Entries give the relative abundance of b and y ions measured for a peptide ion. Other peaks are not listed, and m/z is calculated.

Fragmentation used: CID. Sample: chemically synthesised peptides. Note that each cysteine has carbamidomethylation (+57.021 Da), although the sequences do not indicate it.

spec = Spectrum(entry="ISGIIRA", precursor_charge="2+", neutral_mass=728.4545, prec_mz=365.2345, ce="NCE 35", ions=[(201.123, 46, "b_2"), (246.156, 10, "y_2"), (258.145, 4, "b_3"), (265.176, 2, "y_5²⁺"), (308.692, 2, "y_6²⁺"), (320.711, 11, "b_6²⁺"), (359.240, 35, "y_3"), (371.229, 4, "b_4"), (472.324, 4, "y_4"), (484.313, 3, "b_5"), (529.346, 100, "y_5"), (616.378, 24, "y_6"), (640.414, 1, "b_6")])

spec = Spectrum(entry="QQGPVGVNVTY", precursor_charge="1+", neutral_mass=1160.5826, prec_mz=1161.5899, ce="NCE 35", ions=[(382.197, 5, "y_3"), (510.267, 11, "b_5"), (595.309, 5, "y_5"), (652.330, 11, "y_6"), (666.357, 21, "b_7"), (751.398, 3, "y_7"), (780.400, 8, "b_8"), (848.451, 34, "y_8"), (879.468, 37, "b_9"), (905.473, 100, "y_9"), (980.516, 32, "b_10"), (1033.531, 3, "y_10")])

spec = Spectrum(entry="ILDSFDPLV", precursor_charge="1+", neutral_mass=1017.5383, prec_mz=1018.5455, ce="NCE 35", ions=[(328.223, 7, "y_3"), (342.202, 4, "b_3"), (429.234, 5, "b_4"), (443.250, 15, "y_4"), (576.303, 7, "b_5"), (590.318, 3, "y_5"), (677.350, 4, "y_6"), (691.330, 100, "b_6"), (788.383, 10, "b_7"), (792.377, 8, "y_7"), (901.467, 75, "b_8")])

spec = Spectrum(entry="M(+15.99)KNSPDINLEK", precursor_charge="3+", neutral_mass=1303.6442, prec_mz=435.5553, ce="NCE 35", ions=[(147.113, 4, "y_1"), (239.110, 3, "b_4²⁺"), (252.145, 3, "y_4²⁺"), (276.138, 9, "b_2"), (287.636, 10, "b_5²⁺"), (308.687, 15, "y_5²⁺"), (345.150, 36, "b_6²⁺"), (389.239, 19, "y_3"), (390.181, 7, "b_3"), (401.692, 21, "b_7²⁺"), (414.727, 100, "y_7²⁺"), (458.243, 10, "y_8²⁺"), (477.213, 17, "b_4"), (503.282, 61, "y_4"), (515.255, 11, "b_9²⁺"), (579.777, 15, "b_10²⁺"), (616.366, 33, "y_5"), (689.292, 19, "b_6"), (731.393, 16, "y_6"), (802.376, 2, "b_7"), (828.446, 4, "y_7")])

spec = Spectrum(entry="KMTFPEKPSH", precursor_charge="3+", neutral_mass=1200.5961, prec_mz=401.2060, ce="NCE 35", ions=[(156.077, 18, "y_1"), (234.632, 7, "y_4²⁺"), (243.109, 7, "y_2"), (340.162, 33, "y_3"), (347.680, 33, "y_6²⁺"), (421.214, 24, "y_7²⁺"), (468.257, 11, "y_4"), (471.738, 31, "y_8²⁺"), (508.259, 11, "b_4"), (523.771, 4, "b_9²⁺"), (537.258, 100, "y_9²⁺"), (597.299, 4, "y_5"), (694.352, 33, "y_6"), (734.354, 7, "b_6"), (841.420, 4, "y_7")])

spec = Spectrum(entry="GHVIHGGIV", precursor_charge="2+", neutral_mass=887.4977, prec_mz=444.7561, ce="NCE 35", ions=[(195.088, 20, "b_2"), (231.170, 3, "y_2"), (294.156, 13, "b_3"), (301.164, 1, "b_6²⁺"), (329.675, 24, "b_7²⁺"), (345.213, 3, "y_4"), (386.217, 100, "b_8²⁺"), (407.240, 4, "b_4"), (416.245, 4, "y_8²⁺"), (482.272, 6, "y_5"), (544.299, 10, "b_5"), (595.356, 13, "y_6"), (601.320, 2, "b_6"), (658.342, 13, "b_7"), (694.425, 22, "y_7"), (771.426, 12, "b_8")])

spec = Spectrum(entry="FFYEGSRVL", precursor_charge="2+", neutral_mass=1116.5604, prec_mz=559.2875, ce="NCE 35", ions=[(231.170, 12, "y_2"), (295.144, 46, "b_2"), (387.271, 4, "y_3"), (412.219, 58, "y_7²⁺"), (444.206, 29, "b_7²⁺"), (458.207, 19, "b_3"), (474.303, 10, "y_4"), (485.753, 23, "y_8²⁺"), (493.740, 42, "b_8²⁺"), (531.325, 69, "y_5"), (587.250, 29, "b_4"), (644.271, 4, "b_5"), (660.367, 35, "y_6"), (731.304, 2, "b_6"), (823.431, 100, "y_7"), (887.405, 17, "b_7"), (970.499, 2, "y_8"), (986.473, 12, "b_8")])

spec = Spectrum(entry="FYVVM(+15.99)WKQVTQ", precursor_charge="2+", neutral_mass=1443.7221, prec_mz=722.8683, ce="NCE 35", ions=[(248.124, 27, "y_2"), (311.139, 21, "b_2"), (347.193, 3, "y_3"), (410.207, 18, "b_3"), (468.734, 3, "y_7²⁺"), (475.251, 4, "y_4"), (485.746, 1, "b_7²⁺"), (509.276, 13, "b_4"), (518.268, 4, "y_8²⁺"), (549.776, 4, "b_8²⁺"), (567.802, 9, "y_9²⁺"), (599.310, 14, "b_9²⁺"), (603.346, 28, "y_5"), (649.334, 36, "y_10²⁺"), (649.834, 25, "b_10²⁺"), (656.311, 21, "b_5"), (789.425, 40, "y_6"), (842.391, 28, "b_6"), (936.461, 43, "y_7"), (970.486, 8, "b_7"), (1035.529, 30, "y_8"), (1098.544, 12, "b_8"), (1134.598, 15, "y_9"), (1197.613, 100, "b_9"), (1297.661, 9, "y_10"), (1298.660, 61, "b_10")])

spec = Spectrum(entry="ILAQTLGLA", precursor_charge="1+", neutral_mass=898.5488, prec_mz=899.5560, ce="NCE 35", ions=[(426.271, 4, "b_4"), (474.292, 4, "y_5"), (527.319, 13, "b_5"), (602.351, 5, "y_6"), (640.403, 26, "b_6"), (673.388, 6, "y_7"), (697.424, 34, "b_7"), (786.472, 2, "y_8"), (810.508, 100, "b_8")])